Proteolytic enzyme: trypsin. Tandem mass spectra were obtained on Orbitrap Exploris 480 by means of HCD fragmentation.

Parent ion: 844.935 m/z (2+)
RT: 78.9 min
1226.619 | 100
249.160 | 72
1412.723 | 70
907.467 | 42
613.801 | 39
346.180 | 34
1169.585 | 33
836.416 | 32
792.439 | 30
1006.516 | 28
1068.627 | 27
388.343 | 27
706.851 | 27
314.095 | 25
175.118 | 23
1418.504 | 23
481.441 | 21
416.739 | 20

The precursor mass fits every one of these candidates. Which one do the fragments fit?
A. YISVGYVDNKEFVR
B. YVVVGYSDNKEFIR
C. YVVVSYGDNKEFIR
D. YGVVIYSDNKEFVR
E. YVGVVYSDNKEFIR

Answer: A, YISVGYVDNKEFVR. The counts of b and y ions that match are 9 for A, 1 for B, 1 for C, 3 for D and 1 for E.

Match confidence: secure
Ion assignments: 1226.62: y10, 249.16: a2, 1412.72: y12, 907.47: y7, 613.80: y10^2+, 346.18: b3-H2O, 1169.59: y9, 836.42: precursor-NH3^2+, 792.44: y6, 1006.52: y8, 706.85: y12^2+, 175.12: y1